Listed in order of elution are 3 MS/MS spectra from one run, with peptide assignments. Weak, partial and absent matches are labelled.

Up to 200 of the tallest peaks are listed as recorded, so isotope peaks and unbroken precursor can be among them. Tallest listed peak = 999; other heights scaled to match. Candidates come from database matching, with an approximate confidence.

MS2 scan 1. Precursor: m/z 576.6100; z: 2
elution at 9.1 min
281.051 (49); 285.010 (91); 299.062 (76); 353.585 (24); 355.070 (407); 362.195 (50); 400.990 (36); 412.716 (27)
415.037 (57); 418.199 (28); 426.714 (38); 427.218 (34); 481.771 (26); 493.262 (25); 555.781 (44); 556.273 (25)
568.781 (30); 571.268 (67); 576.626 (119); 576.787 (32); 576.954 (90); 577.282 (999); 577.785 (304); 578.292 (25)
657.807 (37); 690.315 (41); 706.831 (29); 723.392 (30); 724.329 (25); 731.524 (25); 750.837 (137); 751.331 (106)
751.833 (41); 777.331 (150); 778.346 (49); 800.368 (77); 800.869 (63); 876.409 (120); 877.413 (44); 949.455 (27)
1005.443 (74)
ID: no reliable match
Measured neutral mass: 1151.205 Da

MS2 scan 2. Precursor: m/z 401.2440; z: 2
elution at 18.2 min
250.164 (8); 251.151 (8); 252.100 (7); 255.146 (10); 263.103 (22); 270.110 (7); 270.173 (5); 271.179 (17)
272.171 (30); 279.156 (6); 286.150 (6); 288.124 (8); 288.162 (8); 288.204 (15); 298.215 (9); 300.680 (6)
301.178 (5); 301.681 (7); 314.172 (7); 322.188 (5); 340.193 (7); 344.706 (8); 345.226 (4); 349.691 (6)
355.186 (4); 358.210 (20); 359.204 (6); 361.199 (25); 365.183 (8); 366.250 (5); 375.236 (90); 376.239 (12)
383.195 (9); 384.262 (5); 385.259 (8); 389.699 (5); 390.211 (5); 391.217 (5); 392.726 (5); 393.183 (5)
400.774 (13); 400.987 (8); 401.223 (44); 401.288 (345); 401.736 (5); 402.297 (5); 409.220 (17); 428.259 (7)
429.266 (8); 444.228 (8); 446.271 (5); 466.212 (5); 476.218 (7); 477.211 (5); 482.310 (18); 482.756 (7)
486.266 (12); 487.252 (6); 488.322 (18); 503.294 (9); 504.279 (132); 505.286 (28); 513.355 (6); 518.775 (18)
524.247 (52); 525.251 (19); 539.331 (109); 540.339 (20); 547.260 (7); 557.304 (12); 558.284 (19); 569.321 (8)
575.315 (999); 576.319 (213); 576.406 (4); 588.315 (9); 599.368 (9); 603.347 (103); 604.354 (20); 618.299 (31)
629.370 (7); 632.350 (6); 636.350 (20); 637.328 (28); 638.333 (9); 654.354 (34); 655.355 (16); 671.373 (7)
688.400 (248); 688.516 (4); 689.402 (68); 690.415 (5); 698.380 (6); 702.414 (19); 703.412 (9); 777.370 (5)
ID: LIAESLR [65%]; else LLAESLR [30%]
I/L variants: identical fragment masses.
Measured neutral mass: 800.473 Da
Assignments (best match): y5 (575.315); y6 (688.400); y5 13C (576.319); y4 (504.279); y3 (375.236); y6 13C (689.402); y4 13C (505.286); y3-NH3 (358.210); y5-NH3 (558.284); y2-NH3 (271.179); y2 (288.204); y4-H2O (486.266); y3 13C (376.239); y5-H2O (557.304); b3 (298.215); y6^2 (344.706); y5^2 (288.162); internal-IAE (314.172); y6-NH3 (671.373); y5-H2O^2 (279.156); y4-NH3 (487.252)

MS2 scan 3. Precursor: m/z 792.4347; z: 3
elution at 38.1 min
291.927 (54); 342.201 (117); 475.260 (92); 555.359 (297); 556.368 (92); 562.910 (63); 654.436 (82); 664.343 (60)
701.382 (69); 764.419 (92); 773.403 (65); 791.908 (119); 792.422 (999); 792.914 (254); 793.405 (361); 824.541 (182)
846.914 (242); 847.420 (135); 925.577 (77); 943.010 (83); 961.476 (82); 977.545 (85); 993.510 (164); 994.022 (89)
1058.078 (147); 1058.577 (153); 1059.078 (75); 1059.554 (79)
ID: FIPDIIHANDWQTGLVPVALR [90%]
Explained intensity: 23%; From protein: Glycogen synthase (glgA, Q1DCS0); Measured neutral mass: 2374.282 Da
Assignments: y5 (555.359); y8 (824.541); y19^2 13C (1058.577); y19^2 (1058.078); y6 (654.436); y9 (925.577); y19^2 13C2 (1059.078)

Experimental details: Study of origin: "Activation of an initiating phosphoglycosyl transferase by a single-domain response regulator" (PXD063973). Species sampled: Myxococcus xanthus DK 1622. Conditions of this sample: strain: DK1622 background; material: cells. Protease used: trypsin. These are HCD spectra acquired on Orbitrap Exploris 480.